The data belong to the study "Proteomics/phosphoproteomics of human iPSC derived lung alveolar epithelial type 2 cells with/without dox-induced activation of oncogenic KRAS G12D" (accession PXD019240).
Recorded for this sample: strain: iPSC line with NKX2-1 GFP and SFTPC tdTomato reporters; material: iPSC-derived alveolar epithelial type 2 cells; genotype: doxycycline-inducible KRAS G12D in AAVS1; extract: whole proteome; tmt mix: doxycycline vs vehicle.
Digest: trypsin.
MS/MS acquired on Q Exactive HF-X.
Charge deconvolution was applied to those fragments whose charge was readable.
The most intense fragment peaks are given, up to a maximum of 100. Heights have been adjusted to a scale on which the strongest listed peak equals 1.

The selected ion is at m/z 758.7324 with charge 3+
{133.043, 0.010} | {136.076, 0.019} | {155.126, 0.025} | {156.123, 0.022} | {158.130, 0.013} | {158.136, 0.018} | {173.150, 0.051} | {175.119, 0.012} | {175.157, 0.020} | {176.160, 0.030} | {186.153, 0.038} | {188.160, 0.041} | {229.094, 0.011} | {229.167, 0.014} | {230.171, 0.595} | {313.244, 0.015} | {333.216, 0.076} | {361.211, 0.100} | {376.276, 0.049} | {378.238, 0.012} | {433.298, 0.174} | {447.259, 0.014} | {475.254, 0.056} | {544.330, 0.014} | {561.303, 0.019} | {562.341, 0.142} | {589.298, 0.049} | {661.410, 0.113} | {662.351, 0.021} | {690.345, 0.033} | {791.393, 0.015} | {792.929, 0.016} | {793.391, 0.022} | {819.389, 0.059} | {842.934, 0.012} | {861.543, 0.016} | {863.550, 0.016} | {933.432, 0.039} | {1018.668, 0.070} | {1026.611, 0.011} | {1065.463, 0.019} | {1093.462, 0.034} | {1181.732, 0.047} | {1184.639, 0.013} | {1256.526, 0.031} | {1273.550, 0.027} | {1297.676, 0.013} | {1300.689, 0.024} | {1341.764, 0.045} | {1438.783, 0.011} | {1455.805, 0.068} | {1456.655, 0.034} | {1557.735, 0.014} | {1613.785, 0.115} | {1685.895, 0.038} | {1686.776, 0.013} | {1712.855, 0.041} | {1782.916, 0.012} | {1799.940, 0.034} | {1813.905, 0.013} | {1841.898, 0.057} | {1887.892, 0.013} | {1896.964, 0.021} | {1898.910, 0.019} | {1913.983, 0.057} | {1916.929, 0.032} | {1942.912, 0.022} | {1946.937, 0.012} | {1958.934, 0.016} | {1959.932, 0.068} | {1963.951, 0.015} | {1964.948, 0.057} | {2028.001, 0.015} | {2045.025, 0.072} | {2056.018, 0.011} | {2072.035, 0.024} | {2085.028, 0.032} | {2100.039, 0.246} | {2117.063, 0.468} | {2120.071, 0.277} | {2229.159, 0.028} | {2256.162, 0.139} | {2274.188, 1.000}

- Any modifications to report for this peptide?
  Yes; a TMT 6/10/11-plex tag on the N-terminus, carbamidomethylation on C7, a TMT 6/10/11-plex tag on K9 and a TMT 6/10/11-plex tag on K13.

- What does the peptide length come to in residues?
  Residue count: 13.

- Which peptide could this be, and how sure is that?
  (tmt)-MNNTENC(cam)YK(tmt)VEGK(tmt) (near certain, 99%)

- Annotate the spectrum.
  - C(cam) immonium, 133.043
- Y immonium, 136.076
- cleaved tag, 230.171
- a1, 333.216
- b1, 361.211
- y1, 376.276
- y2, 433.298
- a2, 447.259
- b2, 475.254
- y3-18, 544.330
- a3, 561.303
- y3, 562.341
- b3, 589.298
- y4, 661.410
- a4, 662.351
- b4, 690.345
- a5, 791.393
- y9^2, 792.929
- b5, 819.389
- b6, 933.432
- y5, 1018.668
- a7, 1065.463
- b7, 1093.462
- y6, 1181.732
- b8, 1256.526
- y7, 1341.764
- y8-17, 1438.783
- y8, 1455.805
- b9, 1613.785
- y10, 1685.895
- b10, 1712.855
- y11-17, 1782.916
- y11, 1799.940
- a11, 1813.905
- b11, 1841.898
- y12-17, 1896.964
- b12, 1898.910
- y12, 1913.983
- prec, 2274.188

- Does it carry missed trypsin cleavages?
  Cleavage was missed after K9, for a total of 1.

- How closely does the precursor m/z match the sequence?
  A theoretical m/z of 758.7324 puts the error at 0.0 ppm.

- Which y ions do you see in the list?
  y1, y2, y3, y4, y5, y6, y7, y8, y9, y10, y11 and y12.

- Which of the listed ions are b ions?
  b1, b2, b3, b4, b5, b6, b7, b8, b9, b10, b11 and b12.